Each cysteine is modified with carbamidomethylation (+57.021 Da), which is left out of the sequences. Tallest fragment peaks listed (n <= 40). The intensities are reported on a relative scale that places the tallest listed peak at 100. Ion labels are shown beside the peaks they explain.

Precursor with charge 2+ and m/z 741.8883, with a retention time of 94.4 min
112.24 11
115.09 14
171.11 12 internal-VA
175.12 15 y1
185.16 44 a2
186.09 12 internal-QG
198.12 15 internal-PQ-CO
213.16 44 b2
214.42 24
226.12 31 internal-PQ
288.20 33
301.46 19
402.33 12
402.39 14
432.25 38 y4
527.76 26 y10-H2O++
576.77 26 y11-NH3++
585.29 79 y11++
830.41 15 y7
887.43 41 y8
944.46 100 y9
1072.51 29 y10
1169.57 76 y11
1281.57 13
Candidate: VLTPQGGPWDSVAR
Reliability: 0.99
Elemental formula: C66H103N19O20
Theoretical neutral mass: 1481.7627 Da
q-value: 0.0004
Order taken from the database: V1-L2, P8-D10, S11-A13

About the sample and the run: The sample was prepared from Sus scrofa domesticus. Protein digestion was performed with trypsin. Which instrument and fragmentation? Q Exactive HF and HCD.